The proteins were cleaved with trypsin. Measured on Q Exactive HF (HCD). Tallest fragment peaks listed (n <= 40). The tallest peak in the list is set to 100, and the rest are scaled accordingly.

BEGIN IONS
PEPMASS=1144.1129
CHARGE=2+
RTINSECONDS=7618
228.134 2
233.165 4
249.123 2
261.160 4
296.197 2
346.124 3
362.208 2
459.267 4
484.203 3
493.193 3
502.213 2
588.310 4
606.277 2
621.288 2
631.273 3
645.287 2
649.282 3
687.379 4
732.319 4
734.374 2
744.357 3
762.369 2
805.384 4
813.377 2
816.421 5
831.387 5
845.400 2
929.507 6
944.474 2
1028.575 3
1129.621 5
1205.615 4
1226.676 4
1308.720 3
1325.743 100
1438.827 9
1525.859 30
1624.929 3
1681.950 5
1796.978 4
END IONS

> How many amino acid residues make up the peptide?
It has 21 residues.

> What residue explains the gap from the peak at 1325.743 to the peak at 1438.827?
Gap 113.084: leucine or isoleucine (L/I), residue mass 113.084.

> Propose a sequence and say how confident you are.
IFTEDGVSIPVTVIEVEANRV
How sure: very strong, 99%

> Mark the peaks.
a2 233.165, FT internal 249.123, b2 261.160, TED internal 346.124, b3 362.208, y4 459.267, FTED internal 493.193, y5 588.310, b5 606.277, b6-H2O 645.287, y6 687.379, a7 734.374, b7-H2O 744.357, b7 762.369, y7 816.421, b8-H2O 831.387, y8 929.507, b9-H2O 944.474, y9 1028.575, y10 1129.621, y12-NH3 1308.720, y12 1325.743, y13 1438.827, y14 1525.859, y15 1624.929, y16 1681.950, y17 1796.978

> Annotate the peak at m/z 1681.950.
Ion y16 is the peak at m/z 1681.950: the last 16 residues (GVSIPVTVIEVEANRV), charge 1+.

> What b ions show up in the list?
b2, b3, b5 and b7.

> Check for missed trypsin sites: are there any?
The number of missed sites is 1: after R20.